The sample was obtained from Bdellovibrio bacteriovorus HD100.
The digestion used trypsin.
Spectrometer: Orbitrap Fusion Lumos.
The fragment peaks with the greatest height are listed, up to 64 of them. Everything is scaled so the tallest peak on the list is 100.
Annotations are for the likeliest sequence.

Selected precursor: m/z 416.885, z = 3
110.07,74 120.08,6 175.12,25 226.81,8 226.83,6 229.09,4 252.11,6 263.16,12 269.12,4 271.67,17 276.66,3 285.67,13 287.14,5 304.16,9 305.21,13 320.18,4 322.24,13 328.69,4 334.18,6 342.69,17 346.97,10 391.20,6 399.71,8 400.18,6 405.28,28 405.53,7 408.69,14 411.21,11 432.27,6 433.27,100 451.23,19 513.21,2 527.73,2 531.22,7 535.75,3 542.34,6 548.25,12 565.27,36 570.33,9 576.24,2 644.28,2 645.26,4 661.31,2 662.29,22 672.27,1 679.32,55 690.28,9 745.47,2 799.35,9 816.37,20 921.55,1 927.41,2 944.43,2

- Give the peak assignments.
  * 433.27 = b1
* 110.07 = immonium H
* 679.32 = y5
* 565.27 = y4
* 405.28 = a1
* 175.12 = y1
* 662.29 = y5-NH3
* 816.37 = y6
* 451.23 = y3
* 342.69 = b3^2+
* 408.69 = y6^2+
* 285.67 = b2^2+
* 305.21 = cleaved tag
* 548.25 = y4-NH3
* 411.21 = parent-NH3^3+
* 304.16 = y2
* 799.35 = y6-NH3
* 570.33 = b2
* 399.71 = b4^2+
* 252.11 = int. HN
* 391.20 = b4-NH3^2+
* 400.18 = y6-NH3^2+
* 120.08 = immonium F
* 542.34 = a2
* 334.18 = b3-NH3^2+
* 287.14 = y2-NH3
* 229.09 = int. NN
* 276.66 = b2-H2O^2+
* 661.31 = y5-H2O

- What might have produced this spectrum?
  [TMTpro]-QHNNFER [high]

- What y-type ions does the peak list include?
  y1, y2, y3, y4, y5 and y6.